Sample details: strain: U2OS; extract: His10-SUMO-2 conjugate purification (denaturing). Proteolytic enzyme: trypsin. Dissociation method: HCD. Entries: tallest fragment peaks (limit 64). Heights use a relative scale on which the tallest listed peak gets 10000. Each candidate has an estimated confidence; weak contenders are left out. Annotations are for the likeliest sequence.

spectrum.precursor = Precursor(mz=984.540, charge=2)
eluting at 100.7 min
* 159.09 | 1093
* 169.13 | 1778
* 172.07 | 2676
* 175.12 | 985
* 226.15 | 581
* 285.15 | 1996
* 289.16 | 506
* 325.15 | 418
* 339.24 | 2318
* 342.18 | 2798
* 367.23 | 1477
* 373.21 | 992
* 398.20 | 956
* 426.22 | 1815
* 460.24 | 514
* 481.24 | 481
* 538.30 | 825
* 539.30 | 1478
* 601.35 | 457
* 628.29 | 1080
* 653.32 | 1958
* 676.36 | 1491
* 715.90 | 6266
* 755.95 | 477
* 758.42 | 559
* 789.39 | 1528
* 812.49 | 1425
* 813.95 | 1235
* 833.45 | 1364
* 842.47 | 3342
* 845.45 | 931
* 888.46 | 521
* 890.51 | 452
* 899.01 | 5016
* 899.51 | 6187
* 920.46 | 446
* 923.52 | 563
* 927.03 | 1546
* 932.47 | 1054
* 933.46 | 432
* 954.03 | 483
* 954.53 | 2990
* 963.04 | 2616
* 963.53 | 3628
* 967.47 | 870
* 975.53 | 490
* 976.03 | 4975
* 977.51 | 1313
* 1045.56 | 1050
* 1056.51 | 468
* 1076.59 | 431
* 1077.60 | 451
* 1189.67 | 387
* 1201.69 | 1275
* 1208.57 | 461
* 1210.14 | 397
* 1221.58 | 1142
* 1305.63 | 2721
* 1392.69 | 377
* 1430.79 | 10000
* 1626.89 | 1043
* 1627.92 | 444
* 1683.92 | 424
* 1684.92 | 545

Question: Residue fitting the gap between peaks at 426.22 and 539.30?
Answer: Between the peaks lies a gap of 113.08, matching leucine or isoleucine (L/I), for which the residue mass is 113.08.

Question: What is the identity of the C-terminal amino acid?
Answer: Arginine, i.e. R.

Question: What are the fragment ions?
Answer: 172.07 = b1+, 175.12 = y1+, 285.15 = b2+, 289.16 = y2+, 325.15 = b3-NH3+, 342.18 = b3+, 367.23 = IGPV internal, 426.22 = y3+, 538.30 = b5+, 539.30 = y4+, 676.36 = y5+, 715.90 = y13++, 813.95 = y15++, 833.45 = y16-H2O++, 842.47 = y16++, 890.51 = y17-NH3++, 899.01 = y17++, 899.51 = y17++ 13C, 975.53 = precursor-H2O++, 976.03 = precursor-NH3++, 1076.59 = y9+, 1189.67 = y10+, 1430.79 = y13+, 1626.89 = y15+, 1683.92 = y16+, 1684.92 = y16+ 13C

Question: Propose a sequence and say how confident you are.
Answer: (+43.01)-QIGPVPGSLSSLLHLHNR (99%)

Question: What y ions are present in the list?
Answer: y1, y2, y3, y4, y5, y9, y10, y13, y15, y16 and y17.

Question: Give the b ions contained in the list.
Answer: b1, b2, b3 and b5.

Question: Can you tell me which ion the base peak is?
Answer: Ion y13+ is the peak at m/z 1430.79: the last 13 residues (PGSLSSLLHLHNR), charge 1+.

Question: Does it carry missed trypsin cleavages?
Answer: No site was missed.